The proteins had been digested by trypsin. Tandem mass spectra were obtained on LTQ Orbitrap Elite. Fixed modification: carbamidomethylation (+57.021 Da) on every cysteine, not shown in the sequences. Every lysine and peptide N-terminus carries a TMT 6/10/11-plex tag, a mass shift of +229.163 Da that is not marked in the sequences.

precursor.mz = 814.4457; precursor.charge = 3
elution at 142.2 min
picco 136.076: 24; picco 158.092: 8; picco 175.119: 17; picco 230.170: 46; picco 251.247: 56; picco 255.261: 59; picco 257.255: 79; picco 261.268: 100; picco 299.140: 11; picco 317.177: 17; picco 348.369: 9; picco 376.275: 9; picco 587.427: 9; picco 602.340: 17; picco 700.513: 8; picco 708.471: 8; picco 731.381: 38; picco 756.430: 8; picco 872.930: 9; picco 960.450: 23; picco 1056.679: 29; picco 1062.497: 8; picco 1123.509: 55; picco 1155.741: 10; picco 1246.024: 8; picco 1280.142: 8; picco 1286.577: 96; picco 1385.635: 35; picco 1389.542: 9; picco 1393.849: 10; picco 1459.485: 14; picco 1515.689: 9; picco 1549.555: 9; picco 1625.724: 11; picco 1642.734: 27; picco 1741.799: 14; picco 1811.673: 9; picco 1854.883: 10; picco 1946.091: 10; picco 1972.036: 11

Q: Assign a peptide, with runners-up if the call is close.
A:
  KIVQEVYYNDEWQLR [99%]

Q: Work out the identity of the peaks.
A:
1286.577,y_9
1123.509,y_8
230.170,intact tag
731.381,y_5
1385.635,y_10
1056.679,b_5
1642.734,y_12
136.076,Y immonium
960.450,y_7
175.119,y_1
602.340,y_4
1741.799,y_13
1625.724,y_12-NH3
1854.883,y_14
1155.741,b_6
587.427,b_1
158.092,y_1-NH3
700.513,b_2

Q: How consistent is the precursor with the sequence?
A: The deviation from the calculated m/z of 814.4458 is -0.2 ppm.

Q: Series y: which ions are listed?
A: y1, y4, y5, y7, y8, y9, y10, y12, y13 and y14.